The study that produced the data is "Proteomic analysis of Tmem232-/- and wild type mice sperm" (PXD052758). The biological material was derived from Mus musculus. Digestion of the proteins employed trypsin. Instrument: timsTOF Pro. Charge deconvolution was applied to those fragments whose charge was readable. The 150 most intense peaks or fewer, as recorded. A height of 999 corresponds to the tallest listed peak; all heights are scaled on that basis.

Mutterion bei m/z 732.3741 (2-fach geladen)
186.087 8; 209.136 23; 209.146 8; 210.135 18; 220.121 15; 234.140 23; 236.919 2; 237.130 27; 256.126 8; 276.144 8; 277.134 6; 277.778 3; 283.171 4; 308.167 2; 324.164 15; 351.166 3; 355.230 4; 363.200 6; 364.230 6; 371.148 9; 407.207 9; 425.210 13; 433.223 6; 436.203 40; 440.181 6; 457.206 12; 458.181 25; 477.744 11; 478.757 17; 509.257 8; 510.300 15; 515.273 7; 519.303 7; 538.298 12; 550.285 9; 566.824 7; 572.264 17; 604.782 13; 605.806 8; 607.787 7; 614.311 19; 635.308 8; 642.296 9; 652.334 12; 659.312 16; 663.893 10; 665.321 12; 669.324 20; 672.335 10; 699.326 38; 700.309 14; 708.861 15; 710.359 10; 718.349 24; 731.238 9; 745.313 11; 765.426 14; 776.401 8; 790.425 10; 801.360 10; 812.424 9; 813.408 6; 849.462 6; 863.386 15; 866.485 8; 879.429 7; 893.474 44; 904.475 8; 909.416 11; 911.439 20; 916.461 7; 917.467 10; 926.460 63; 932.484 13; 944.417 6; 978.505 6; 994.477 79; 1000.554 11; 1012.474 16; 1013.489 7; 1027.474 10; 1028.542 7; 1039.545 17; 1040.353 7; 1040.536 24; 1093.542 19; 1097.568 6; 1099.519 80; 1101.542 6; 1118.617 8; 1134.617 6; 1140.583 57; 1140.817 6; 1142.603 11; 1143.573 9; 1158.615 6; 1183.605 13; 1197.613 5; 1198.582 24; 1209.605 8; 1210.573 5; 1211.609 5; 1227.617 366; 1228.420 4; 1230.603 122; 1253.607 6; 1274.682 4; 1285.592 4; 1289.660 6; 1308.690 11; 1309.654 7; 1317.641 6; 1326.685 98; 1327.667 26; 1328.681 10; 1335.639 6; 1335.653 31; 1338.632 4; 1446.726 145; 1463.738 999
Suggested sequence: HVSTLNIQLSDSK, carrying a sodium ion in place of a proton (+21.982 Da) at an undetermined site (probable)
Protein: Myosin-11 (Myh11, O08638)
Residues: 1365-1377
Organism: Mus musculus
Neutral mass: 1462.734 Da
Peak identities: 234.140 -> y(2) | 371.148 -> y(3) | 458.181 -> y(4) | 699.326 -> y(6) | 812.424 -> y(7) | 926.460 -> y(8) | 1039.545 -> y(9) | 1140.583 -> y(10) | 1227.617 -> y(11) | 614.311 -> y(11)++ | 1326.685 -> y(12) | 237.130 -> b(2) | 324.164 -> b(3) | 425.210 -> b(4) | 538.298 -> b(5) | 652.334 -> b(6) | 765.426 -> b(7) | 893.474 -> b(8) | 1230.603 -> b(11) | 1317.641 -> b(12) | 659.312 -> b(12)++ | 440.181 -> y(4)-H2O | 909.416 -> y(8)-NH3 | 1209.605 -> y(11)-H2O | 1210.573 -> y(11)-NH3 | 605.806 -> y(11)-NH3++ | 1308.690 -> y(12)-H2O | 1309.654 -> y(12)-NH3 | 407.207 -> b(4)-H2O | 635.308 -> b(6)-NH3 | 209.136 -> a(2) | 510.300 -> a(5) | 1463.738 -> precursor | 355.230 -> IQL internal